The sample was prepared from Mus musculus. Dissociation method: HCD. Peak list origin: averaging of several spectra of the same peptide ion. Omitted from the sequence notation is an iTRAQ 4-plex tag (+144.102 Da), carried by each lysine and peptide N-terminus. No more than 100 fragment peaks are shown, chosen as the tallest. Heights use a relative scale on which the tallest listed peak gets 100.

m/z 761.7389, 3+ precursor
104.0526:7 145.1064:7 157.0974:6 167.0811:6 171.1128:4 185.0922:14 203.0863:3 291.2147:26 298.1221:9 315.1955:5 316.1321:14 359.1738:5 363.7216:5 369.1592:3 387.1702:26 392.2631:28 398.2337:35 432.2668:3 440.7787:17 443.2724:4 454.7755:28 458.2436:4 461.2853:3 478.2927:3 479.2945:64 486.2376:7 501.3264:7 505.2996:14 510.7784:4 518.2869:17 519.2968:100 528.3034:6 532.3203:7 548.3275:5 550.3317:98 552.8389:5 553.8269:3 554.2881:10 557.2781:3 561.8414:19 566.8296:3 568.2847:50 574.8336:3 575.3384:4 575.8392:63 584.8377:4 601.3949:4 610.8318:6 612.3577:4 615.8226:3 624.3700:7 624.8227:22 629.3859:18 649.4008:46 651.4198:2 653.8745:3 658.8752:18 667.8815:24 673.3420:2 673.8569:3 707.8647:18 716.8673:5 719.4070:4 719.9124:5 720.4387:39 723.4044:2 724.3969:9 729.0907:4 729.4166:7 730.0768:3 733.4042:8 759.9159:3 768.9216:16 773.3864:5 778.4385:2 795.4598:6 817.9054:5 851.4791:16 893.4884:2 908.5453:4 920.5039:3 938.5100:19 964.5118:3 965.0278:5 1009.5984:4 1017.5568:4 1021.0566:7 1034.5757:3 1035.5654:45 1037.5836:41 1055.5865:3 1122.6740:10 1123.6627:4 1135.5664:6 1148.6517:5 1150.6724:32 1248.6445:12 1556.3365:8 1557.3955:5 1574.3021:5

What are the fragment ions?
| m/z | ion |
|---|---|
| 291.21 | y1 +K |
| 392.26 | y2 +T |
| 479.29 | y3 +S |
| 550.33 | y4 +A |
| 649.40 | y5 +V |
| 720.44 | y6 +A |
| 851.48 | y7 +M |
| 938.51 | y8 +S |
| 1035.57 | y9 +P |
| 518.29 | y9(2+) |
| 1148.65 | y10 +L |
| 574.83 | y10(2+) |
| 501.33 | b3 +LSR |
| 629.39 | b4 +Q |
| 315.20 | b4(2+) |
| 363.72 | b5(2+) +P |
| 1135.57 | b8 +S[+79.9663]IE |
| 568.28 | b8(2+) |
| 1248.64 | b9 +L |
| 624.82 | b9(2+) |
| 716.87 | b11(2+) +PS |
| 817.91 | b13(2+) +MA |
| 461.29 | y3-H2O |
| 532.32 | y4-H2O |
| 920.50 | y8-H2O |
| 1017.56 | y9-H2O |
| 964.51 | y17-H3PO4(2+) |
| 612.36 | b4-NH3 |
| 795.46 | b6-H3PO4 |
| 398.23 | b6-H3PO4(2+) |
| 908.55 | b7-H3PO4 |
| 454.78 | b7-H3PO4(2+) |
| 1037.58 | b8-H3PO4 |
| 519.30 | b8-H3PO4(2+) |
| 1150.67 | b9-H3PO4 |
| 575.84 | b9-H3PO4(2+) |
| 615.82 | b9-H2O(2+) |
| 624.37 | b10-H3PO4(2+) |
| 667.88 | b11-H3PO4(2+) |
| 707.86 | b11-H2O(2+) |
| 733.40 | b12-H3PO4(2+) |
| 773.39 | b12-H2O(2+) |
| 768.92 | b13-H3PO4(2+) |
| 601.39 | a4 |
| 157.10 | int(PS-CO) |
| 167.08 | int(PS-H2O) |
| 171.11 | int(AV) |
| 185.09 | int(PS) |
| 203.09 | int(MA) |
| 298.12 | int(PSM-H2O) |
| 316.13 | int(PSM) |
| 387.17 | int(PSMA) |
| 486.24 | int(PSMAV) |
| 557.28 | int(PSMAVA) |
| 104.05 | imm. M |
| 145.11 | cleaved tag |
| 575.34 | y10(2+)+i |
| 965.03 | y17-H3PO4(2+)+i |

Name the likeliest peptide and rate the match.
LSRQPS[+79.9663]IELPSMAVASTK (prob. 99%)

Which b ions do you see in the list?
b3, b4, b5, b8, b9, b11 and b13.

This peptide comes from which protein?
Lymphocyte-specific protein 1 (Lsp1, P19973), residues 238 to 255.

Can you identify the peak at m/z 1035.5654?
Ion y9 is the peak at m/z 1035.5654: the last 9 residues (PSMAVASTK), charge 1+.

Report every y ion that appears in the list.
y1, y2, y3, y4, y5, y6, y7, y8, y9 and y10.